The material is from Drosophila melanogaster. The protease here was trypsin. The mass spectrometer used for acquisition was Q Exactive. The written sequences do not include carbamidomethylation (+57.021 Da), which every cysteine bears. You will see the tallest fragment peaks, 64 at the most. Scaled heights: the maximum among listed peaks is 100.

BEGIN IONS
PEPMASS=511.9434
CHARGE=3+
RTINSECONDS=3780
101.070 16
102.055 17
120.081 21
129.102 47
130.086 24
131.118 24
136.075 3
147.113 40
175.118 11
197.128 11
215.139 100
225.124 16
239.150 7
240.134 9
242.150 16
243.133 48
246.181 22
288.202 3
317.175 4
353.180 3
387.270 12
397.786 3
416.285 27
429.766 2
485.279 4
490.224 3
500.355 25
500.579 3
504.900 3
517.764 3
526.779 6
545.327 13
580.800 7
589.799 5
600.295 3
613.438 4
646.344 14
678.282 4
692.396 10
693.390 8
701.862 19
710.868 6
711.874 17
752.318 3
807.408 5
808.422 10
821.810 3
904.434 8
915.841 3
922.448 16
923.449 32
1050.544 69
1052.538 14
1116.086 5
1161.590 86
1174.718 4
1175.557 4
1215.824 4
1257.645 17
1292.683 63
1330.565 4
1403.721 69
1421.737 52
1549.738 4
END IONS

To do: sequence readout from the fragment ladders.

A neutral mass of 1532.808 Da follows from the precursor at m/z 511.9434 with charge 3+.

Starting from water plus a proton (19.018), the y series reads from the C-terminus:
y1 147.113: +128.095 = K
y2 246.181: +99.068 = V
y4 416.285: +170.104 = a gap that may be A + V, or G + L/I (this step gives no order)
y5 545.327: +129.042 = E
y6 692.396: +147.069 = F
y8 922.448: +230.052 = a mass that would fit D + D
y9 1050.544: +128.096 = K
The gap from the last y ion to the whole peptide (MH+) is 483.27, which corresponds to residues not identified by this step

The b ladder begins at 1.007 (a proton) and is read from the N-terminus:
b2 243.133: +242.126 = a gap that may be E + L/I, or K + N (this step gives no order)
b? 1175.557: +932.424 = residues not identified by this step
Interval from the last b ion to the full peptide (MH+ less H2O): 340.25 = residues not identified by this step

b 243.133 plus y 1050.544 differs from the neutral mass plus two protons by 241.15 = a gap that may be L/I + Q (this step gives no order)
b 1175.557 plus y 416.285 differs from the neutral mass plus two protons by 57.02 = G
b 1175.557 plus y 246.181 differs from the neutral mass plus two protons by 113.08 = L/I

Reading, N- to C-terminus: [gap 242.126][gap 241.15]K[gap 230.052]FEGLVK (unresolved stretches are given as masses). Each L may be isoleucine.

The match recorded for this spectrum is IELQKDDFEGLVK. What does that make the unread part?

IE weighs 242.127, for the gap of 242.126.
LQ weighs 241.143, for the gap of 241.15.
DD weighs 230.054, for the gap of 230.052.
Whole peptide: calculated 1532.809 Da, measured 1532.808.

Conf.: secure
Annotated peaks:
147.113: y1
246.181: y2
416.285: y4
545.327: y5
692.396: y6
922.448: y8
1050.544: y9
589.799: y10^2
646.344: y11^2
710.868: y12^2
243.133: b2
1175.557: b10
129.102: y1-H2O
130.086: y1-NH3
904.434: y8-H2O
580.800: y10-H2O^2
701.862: y12-H2O^2
225.124: b2-H2O
215.139: a2
242.150: internal LQ
101.070: immonium Q
102.055: immonium E
120.081: immonium F